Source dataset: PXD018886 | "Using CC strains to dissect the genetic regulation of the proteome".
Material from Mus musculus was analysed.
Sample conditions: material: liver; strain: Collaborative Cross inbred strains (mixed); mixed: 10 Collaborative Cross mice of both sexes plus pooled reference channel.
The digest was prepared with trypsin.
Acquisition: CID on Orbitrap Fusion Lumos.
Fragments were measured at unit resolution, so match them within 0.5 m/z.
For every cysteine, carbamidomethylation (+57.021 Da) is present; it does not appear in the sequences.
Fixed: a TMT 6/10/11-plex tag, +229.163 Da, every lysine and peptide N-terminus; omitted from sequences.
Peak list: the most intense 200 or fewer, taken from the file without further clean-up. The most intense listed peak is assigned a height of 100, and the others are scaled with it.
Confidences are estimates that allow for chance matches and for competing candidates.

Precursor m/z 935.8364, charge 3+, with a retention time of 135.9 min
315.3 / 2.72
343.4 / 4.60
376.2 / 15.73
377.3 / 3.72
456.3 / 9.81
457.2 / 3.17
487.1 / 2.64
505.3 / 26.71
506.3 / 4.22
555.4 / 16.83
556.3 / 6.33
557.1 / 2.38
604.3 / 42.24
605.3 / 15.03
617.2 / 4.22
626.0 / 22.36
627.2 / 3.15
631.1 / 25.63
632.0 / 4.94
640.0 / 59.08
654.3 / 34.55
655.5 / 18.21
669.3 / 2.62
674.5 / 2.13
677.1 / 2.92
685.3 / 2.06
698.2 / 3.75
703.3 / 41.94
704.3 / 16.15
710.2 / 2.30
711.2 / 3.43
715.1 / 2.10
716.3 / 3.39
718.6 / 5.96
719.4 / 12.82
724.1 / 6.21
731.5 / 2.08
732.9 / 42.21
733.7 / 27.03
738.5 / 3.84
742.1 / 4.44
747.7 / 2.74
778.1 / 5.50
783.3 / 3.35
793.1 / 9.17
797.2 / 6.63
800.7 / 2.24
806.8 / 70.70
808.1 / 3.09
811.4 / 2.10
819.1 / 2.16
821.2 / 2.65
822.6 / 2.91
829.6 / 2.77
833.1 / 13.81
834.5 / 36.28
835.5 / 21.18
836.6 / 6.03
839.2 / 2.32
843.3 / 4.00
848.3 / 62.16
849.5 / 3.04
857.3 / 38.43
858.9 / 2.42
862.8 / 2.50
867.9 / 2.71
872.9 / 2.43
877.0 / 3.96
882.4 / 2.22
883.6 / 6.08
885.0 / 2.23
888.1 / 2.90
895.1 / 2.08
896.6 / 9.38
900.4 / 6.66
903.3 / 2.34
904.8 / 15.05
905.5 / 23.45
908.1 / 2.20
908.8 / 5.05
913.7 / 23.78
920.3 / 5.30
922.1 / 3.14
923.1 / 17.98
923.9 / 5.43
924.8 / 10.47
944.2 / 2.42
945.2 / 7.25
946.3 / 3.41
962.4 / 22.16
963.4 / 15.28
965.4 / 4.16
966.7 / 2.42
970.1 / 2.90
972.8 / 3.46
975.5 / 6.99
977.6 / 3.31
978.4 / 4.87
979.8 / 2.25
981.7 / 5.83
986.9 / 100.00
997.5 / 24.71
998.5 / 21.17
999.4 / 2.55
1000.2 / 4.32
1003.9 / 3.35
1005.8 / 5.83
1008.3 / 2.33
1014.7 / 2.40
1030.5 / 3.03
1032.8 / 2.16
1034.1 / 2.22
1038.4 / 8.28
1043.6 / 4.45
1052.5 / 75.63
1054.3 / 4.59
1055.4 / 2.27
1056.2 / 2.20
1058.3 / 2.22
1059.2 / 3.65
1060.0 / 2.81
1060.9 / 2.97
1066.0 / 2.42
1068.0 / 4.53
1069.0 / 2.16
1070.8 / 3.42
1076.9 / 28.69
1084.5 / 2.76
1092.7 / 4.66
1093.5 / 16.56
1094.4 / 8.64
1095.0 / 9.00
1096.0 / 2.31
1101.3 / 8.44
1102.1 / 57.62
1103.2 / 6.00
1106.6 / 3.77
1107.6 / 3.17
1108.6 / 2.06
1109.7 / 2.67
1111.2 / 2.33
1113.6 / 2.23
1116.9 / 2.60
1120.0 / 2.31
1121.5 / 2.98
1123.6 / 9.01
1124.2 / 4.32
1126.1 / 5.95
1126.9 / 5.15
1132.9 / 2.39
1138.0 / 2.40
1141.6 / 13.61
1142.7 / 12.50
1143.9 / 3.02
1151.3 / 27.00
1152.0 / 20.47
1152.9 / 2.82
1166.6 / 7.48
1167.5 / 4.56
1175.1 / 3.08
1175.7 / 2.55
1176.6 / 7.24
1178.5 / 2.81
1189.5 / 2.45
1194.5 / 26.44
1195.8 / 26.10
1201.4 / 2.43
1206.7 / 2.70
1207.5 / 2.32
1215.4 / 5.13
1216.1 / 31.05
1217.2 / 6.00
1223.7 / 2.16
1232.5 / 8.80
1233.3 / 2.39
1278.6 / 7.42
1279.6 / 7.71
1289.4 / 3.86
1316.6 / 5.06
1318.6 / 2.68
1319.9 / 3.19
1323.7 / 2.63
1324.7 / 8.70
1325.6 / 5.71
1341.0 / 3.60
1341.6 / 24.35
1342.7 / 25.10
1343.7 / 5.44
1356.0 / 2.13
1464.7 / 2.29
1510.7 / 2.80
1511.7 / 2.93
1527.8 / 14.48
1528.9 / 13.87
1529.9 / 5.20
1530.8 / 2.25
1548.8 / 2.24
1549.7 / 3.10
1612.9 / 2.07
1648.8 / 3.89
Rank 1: LLVVPMDGSHWFTMQMVVEK (high, 99%)
Modified residues: only the fixed ones | Error: +1.4 ppm | Backbone bonds with an ion: 15 of 19 | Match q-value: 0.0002 | Order not fixed by the main ion series: P5-D7, G8-S9, M14-Q15
Marked peaks: 376.2: y1 | 377.3: y1 isotope | 456.3: b2 | 457.2: b2 isotope | 505.3: y2 | 506.3: y2 isotope | 555.4: b3 | 556.3: b3 isotope | 604.3: y3 | 605.3: y3 isotope | 640.0: b10++ | 654.3: b4 | 655.5: b4 isotope | 703.3: y4 | 704.3: y4 isotope | 732.9: b11++ | 806.8: b12++ | 833.1: y11++ | 834.5: y5 | 835.5: y5 isotope | 857.3: b13++ | 904.8: y13++ | 962.4: y6 or y14++ | 986.9: b15++ | 997.5: b7 | 1052.5: b16++ | 1076.9: y16++ | 1093.5: y7 | 1094.4: y7 isotope | 1101.3: b17++ | 1123.6: b9-H2O | 1141.6: b9 | 1151.3: b18++ | 1194.5: y8 | 1216.1: b19++ | 1232.5: y19++ | 1278.6: b10 | 1324.7: y9-NH3 | 1325.6: y9-NH3 isotope | 1341.6: y9 | 1342.7: y9 isotope | 1464.7: b11 | 1527.8: y10 | 1528.9: y10 isotope